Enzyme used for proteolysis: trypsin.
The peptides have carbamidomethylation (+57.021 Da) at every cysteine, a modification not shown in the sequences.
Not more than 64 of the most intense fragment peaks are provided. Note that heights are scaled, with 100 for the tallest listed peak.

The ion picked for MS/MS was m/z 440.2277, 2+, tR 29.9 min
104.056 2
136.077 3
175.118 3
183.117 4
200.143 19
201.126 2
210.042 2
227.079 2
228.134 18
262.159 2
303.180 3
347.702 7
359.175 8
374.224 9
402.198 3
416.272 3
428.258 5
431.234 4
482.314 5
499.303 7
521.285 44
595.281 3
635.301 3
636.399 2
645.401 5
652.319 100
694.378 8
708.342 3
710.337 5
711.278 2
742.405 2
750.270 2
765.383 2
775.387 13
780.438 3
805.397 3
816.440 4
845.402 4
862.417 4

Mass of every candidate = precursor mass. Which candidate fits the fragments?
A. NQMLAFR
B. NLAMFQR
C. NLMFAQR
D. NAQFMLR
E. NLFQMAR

C, that is, NLMFAQR.

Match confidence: high
Assignments: y1+ 175.118, a2+ 200.143, b2+ 228.134, y2+ 303.180, b3+ 359.175, y3+ 374.224, precursor-H2O++ 431.234, y4+ 521.285, y5-NH3+ 635.301, y5+ 652.319, y6+ 765.383